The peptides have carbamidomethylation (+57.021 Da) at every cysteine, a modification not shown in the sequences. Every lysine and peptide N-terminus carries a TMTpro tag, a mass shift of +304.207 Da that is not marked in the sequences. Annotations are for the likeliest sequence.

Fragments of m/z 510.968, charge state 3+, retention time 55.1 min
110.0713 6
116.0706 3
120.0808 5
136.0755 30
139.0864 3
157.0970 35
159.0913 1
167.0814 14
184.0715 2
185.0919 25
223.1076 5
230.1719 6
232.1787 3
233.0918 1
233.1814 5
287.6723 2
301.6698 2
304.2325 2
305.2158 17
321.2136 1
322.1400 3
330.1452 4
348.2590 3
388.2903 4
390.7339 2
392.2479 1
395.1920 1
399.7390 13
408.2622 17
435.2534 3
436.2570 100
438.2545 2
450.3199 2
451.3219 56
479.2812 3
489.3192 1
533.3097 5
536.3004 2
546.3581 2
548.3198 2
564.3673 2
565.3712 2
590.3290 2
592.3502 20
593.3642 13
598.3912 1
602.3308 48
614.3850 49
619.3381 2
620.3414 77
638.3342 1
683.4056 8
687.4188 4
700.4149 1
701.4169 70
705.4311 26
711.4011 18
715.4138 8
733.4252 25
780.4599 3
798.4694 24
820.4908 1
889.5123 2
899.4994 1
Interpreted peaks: 451.3219 -> y1 +K, 614.3850 -> y2 +Y, 701.4169 -> y3 +S, 798.4694 -> y4 +P, 399.7390 -> y4^2+, 548.3198 -> y7^2+ +PSL, 436.2570 -> b1 +M, 533.3097 -> b2 +P, 620.3414 -> b3 +S, 733.4252 -> b4 +L, 683.4056 -> y3-18, 780.4599 -> y4-18, 390.7339 -> y4-18^2+, 602.3308 -> b3-18, 715.4138 -> b4-18, 899.4994 -> b6-18, 408.2622 -> a1, 592.3502 -> a3, 705.4311 -> a4, 157.0970 -> internal PS-28, 167.0814 -> internal PS-18, 185.0919 -> internal PS, 136.0755 -> immonium Y, 305.2158 -> cleaved tag
Candidate: MPSLPSYK
Reliability: 99%
Calculated monoisotopic mass: 1529.8773 Da; Backbone bonds with an ion: 7 of 7; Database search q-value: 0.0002; Species: Homo sapiens

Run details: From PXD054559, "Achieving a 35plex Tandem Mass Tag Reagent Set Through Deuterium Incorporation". The material is from Homo sapiens. Sample details: material: cells. Digestion was done with trypsin. Fragmentation: HCD.